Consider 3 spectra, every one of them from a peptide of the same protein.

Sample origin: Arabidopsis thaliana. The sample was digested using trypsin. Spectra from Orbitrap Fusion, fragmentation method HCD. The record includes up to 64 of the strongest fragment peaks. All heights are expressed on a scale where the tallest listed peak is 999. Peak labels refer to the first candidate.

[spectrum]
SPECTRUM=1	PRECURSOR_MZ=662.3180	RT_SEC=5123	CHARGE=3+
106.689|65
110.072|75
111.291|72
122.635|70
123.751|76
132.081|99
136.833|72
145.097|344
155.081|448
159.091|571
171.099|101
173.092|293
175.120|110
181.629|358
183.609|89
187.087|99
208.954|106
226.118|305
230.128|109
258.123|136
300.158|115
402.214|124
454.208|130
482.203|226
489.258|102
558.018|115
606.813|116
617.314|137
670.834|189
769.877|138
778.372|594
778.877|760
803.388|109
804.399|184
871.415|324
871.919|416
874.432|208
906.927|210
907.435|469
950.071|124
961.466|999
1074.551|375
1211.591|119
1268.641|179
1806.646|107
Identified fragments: Imm-H = 110.072; a2 = 145.097; b2-H2O = 155.081; Imm-W = 159.091; b2 = 173.092; y1 = 175.120; b3-H2O = 226.118; int. AW-CO = 230.128; int. AW = 258.123; y3 = 489.258; y4 = 617.314; y13 2+ = 778.372; y13 2+ M+1 = 778.877; y5 = 803.388; y14 2+ = 871.415; y14 2+ M+1 = 871.919; y6 = 874.432; y15 2+ = 906.927; y7 = 961.466; y8 = 1074.551; y9 = 1211.591; y10 = 1268.641
Leading candidate: ATAWSEAGHISAWQQWR
Estimated confidence: firm

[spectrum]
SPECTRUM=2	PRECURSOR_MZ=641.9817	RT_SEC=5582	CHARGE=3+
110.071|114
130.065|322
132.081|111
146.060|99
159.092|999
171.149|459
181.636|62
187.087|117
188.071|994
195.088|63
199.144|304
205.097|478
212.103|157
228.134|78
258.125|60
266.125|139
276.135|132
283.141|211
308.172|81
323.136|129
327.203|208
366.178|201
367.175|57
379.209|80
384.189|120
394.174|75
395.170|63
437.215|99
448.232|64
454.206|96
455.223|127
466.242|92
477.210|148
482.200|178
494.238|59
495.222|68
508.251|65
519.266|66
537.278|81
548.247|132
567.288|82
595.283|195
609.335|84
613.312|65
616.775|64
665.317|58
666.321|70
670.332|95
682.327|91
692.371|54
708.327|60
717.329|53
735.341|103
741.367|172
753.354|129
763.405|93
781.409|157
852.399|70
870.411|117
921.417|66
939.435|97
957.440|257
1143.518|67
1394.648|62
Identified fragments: Imm-H = 110.071; Imm-W = 159.092; a2 = 171.149; y1-H2O = 187.087; int. GH = 195.088; b2 = 199.144; y1 = 205.097; int. PN = 212.103; int. VQ = 228.134; y2-H2O = 258.125; int. AGH = 266.125; y2 = 276.135; int. PNA = 283.141; int. GHI = 308.172; b3 = 327.203; int. AGHI = 379.209; int. PNAT = 384.189; int. EAGH = 395.170; int. PNATA = 455.223; b6 = 609.335; y5 = 613.312; y6 = 670.332; b7-H2O = 692.371; y7 = 741.367; b8-H2O = 763.405; y8-H2O = 852.399; y8 = 870.411; y9-H2O = 939.435; y9 = 957.440; y10 = 1143.518
Leading candidate: VVQPNATAWSEAGHISAW
Estimated confidence: firm

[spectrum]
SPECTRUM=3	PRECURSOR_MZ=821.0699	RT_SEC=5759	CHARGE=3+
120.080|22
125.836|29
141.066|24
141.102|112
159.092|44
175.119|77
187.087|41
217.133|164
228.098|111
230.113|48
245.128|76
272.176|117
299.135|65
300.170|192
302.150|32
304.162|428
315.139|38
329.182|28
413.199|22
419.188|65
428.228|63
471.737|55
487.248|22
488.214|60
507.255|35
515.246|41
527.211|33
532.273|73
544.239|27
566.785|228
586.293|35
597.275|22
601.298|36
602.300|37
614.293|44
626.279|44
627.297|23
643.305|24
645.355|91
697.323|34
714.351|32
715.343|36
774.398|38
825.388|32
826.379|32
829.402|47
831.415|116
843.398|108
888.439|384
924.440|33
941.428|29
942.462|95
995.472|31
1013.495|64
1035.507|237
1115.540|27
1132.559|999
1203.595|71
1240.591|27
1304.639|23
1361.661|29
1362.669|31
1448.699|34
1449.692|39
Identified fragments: Imm-F = 120.080; Imm-W = 159.092; y1 = 175.119; int. PF-CO = 217.133; int. TQ = 230.113; int. PF = 245.128; a2 = 272.176; b2 = 300.170; int. PFG = 302.150; y2 = 304.162; int. TQV = 329.182; y3 = 419.188; b3 = 428.228; int. PFGGE = 488.214; y4-NH3 = 515.246; y4 = 532.273; y10 2+ = 566.785; a5 = 586.293; int. PFGGEI = 601.298; y11 2+ = 602.300; b5 = 614.293; y5 = 645.355; b6-H2O = 697.323; b6 = 715.343; y6 = 774.398; b7-H2O = 825.388; b7-NH3 = 826.379; y7 = 831.415; b7 = 843.398; y8 = 888.439; b8 = 942.462; b9 = 1013.495; y9 = 1035.507; y10-NH3 = 1115.540; y10 = 1132.559; y11 = 1203.595; b12-H2O = 1240.591; y12 = 1304.639; y13 = 1361.661; y13 M+1 = 1362.669; y14 = 1448.699; y14 M+1 = 1449.692
Leading candidate: LWQGETQVASGTAPFGGEIIDER
Estimated confidence: firm

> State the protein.
Beta-galactosidase (lacZ, P00722, Escherichia coli).

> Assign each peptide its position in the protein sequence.
LWQGETQVASGTAPFGGEIIDER (261-283), VVQPNATAWSEAGHISAW (701-718), ATAWSEAGHISAWQQWR (706-722).

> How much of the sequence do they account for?
45 of 1024 residues (4%).